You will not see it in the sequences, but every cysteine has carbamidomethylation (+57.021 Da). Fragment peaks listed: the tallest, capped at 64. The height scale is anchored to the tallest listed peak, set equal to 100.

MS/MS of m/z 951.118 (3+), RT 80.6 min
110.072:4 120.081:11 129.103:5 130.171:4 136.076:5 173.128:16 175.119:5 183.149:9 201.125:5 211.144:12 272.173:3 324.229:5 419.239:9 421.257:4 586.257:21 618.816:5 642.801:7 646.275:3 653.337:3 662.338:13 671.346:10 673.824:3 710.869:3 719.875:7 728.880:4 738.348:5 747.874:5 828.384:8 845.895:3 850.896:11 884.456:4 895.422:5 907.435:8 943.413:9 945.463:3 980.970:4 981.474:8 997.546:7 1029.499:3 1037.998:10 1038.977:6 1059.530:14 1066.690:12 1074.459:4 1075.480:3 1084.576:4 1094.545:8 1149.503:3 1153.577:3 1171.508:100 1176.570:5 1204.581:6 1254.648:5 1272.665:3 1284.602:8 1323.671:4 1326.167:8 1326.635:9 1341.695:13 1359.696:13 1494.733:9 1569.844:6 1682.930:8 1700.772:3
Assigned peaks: 175.119 is y1 +R, 272.173 is y2 +P, 419.239 is y3 +F, 1059.530 is y8, 1700.772 is y14, 850.896 is y14^2, 907.435 is y15^2 +I, 980.970 is y16^2 +F, 1037.998 is y17^2 +N, 1094.545 is y18^2 +L, 1204.581 is y20^2 +GY, 201.125 is b2 +SL, 945.463 is b18^2, 1029.499 is y17-17^2, 646.275 is b7-18, 173.128 is a2, 110.072 is Imm-H, 120.081 is Imm-F, 136.076 is Imm-Y, 981.474 is y16^2+i
Proposed peptide: SLGGEGYLNFIGNEFGHPEWLDFPR - very high
Intensity explained: 26% | Cleavages seen: 12 of 24 | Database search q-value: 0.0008 | Order not shown by the fragments: S1-L2, G3-E5, G6-Y7, G12-H17, E19-D22

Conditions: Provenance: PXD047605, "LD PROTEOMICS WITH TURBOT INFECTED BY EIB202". The analysed material came from Scophthalmus maximus. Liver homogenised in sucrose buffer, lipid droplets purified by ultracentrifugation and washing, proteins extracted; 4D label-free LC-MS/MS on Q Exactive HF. Sample details: material: liver lipid droplets; time: 48 hours post-injection; treatment: PBS injection (control). The digestion used trypsin. Note that the data were acquired on Q Exactive HF with HCD fragmentation.